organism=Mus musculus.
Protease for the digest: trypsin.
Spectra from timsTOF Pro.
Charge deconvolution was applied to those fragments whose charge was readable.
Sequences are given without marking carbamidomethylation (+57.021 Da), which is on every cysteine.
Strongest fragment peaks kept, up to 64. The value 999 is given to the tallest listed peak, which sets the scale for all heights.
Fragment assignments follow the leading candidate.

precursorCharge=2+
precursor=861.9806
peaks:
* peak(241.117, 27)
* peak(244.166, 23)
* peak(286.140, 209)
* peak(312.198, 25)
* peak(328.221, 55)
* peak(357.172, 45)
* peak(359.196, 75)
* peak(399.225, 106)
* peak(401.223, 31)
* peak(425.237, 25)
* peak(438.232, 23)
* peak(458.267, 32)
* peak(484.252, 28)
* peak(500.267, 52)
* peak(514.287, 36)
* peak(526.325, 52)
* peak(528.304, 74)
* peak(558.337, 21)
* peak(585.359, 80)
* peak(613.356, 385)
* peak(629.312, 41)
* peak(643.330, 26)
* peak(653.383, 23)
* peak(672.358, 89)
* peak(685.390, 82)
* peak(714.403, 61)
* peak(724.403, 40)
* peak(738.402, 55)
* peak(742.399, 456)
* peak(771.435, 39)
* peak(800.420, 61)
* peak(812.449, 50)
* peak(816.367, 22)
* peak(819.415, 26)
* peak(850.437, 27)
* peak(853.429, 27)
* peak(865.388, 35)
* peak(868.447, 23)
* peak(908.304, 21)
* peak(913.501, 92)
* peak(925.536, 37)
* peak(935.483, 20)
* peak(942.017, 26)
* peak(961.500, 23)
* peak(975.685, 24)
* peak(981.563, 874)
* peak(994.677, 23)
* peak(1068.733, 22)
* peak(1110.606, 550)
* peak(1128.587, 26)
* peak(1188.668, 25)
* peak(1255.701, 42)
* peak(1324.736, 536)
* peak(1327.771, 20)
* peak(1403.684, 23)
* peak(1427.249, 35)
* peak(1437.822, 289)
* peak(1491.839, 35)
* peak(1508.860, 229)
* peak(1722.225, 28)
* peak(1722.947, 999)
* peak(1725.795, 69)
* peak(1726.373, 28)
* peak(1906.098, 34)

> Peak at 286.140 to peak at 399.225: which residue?
The distance between the peaks is 113.085, which fits the residue mass of leucine or isoleucine (L/I), 113.084.

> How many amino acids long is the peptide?
15 amino acid residues.

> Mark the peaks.
244.166 -> y2, 359.196 -> y3, 672.358 -> y6, 981.563 -> y9, 1110.606 -> y10, 1324.736 -> y11, 1437.822 -> y12, 1508.860 -> y13, 286.140 -> b3, 399.225 -> b4, 613.356 -> b5, 742.399 -> b6, 1491.839 -> y13-NH3, 585.359 -> a5, 714.403 -> a6, 1722.947 -> prec, 328.221 -> internal IK[+86.0368], 425.237 -> internal PLVD, 528.304 -> internal AIK[+86.0368]E

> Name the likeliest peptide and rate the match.
DVAIK[+86.0368]EPLVDVVDPK
Confidence: 90%
Also possible: none found

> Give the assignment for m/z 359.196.
At m/z 359.196: y3, corresponding to the last 3 residues (DPK), charge 1+.